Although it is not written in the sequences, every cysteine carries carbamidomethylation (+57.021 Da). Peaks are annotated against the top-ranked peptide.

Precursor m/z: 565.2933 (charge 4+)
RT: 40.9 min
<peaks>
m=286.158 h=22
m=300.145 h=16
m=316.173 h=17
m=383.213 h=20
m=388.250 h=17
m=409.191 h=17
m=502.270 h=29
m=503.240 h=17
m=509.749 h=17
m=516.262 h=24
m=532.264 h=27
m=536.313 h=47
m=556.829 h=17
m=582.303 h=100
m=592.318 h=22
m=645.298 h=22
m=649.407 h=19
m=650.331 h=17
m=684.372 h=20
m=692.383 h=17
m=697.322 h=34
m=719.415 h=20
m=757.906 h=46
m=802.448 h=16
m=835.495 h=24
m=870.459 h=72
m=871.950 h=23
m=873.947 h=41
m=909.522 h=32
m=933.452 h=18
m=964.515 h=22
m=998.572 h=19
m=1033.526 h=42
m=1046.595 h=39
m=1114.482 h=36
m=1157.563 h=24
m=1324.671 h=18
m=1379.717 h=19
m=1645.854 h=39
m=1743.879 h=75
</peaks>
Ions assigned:
582.30,y4+
909.52,y7+
1046.60,y8+
592.32,y9++
692.38,y11++
757.91,y12++
1645.85,y13+
871.95,y14++
286.16,b2+
516.26,b4+
1033.53,b17-H2O++
697.32,PMMSLH internal
Candidate: WVMVPMMSLHHLTIPYFR
Match probability: 0.99
Competing matches: none found
Modified residues: none; Molecular formula: C107H160N26O22S3; Monoisotopic mass: 2257.1363 Da; Mass error: +3.5 ppm; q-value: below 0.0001; Source protein: Alpha-1-antichymotrypsin (SERPINA3, P01011); Protein's organism: Homo sapiens

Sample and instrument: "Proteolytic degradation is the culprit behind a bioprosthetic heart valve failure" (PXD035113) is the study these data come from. Species sampled: Homo sapiens. Protease: trypsin. The instrument used was maXis.